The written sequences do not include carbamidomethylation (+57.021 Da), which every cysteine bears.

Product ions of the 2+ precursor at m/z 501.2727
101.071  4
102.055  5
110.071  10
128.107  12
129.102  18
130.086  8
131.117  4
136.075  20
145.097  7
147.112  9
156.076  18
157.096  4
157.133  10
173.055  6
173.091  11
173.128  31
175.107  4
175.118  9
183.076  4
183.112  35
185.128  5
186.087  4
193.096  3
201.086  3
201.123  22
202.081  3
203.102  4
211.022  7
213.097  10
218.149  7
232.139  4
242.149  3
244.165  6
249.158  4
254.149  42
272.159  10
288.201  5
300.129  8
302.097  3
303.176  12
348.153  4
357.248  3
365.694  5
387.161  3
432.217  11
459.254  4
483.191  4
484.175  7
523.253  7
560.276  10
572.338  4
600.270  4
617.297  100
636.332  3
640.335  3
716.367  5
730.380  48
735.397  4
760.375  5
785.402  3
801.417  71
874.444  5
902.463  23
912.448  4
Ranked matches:
#1 VTALGQEAGR	99%
PTMs: none
Chemical formula: C41H72N14O15
Precursor mass error: +0.7 ppm
Bond coverage: 9 of 9
Source protein: Spectrin alpha chain, non-erythrocytic 1-like (LOC116308157, A0A6P8J9G7)
Position in protein: 314-323
What each peak is: imm(Q) 101.071, imm(E) 102.055, int TA-CO 145.097, int AL-CO 157.133, int TA 173.091, a_2 173.128, y_1 175.118, int EA-H2O 183.076, b_2-H2O 183.112, int AL 185.128, int GQ 186.087, int EA 201.086, b_2 201.123, y_2 232.139, int ALG 242.149, a_3 244.165, b_3-H2O 254.149, b_3 272.159, y_3 303.176, y_7²⁺ 365.694, y_4 432.217, y_5 560.276, y_6-NH3 600.270, y_6 617.297, y_7 730.380, y_8 801.417, y_9 902.463

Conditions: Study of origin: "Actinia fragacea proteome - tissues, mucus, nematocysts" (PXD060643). Sample organism: Actinia fragacea. Protein digestion was performed with trypsin. Mass spectrometer used: Q Exactive HF.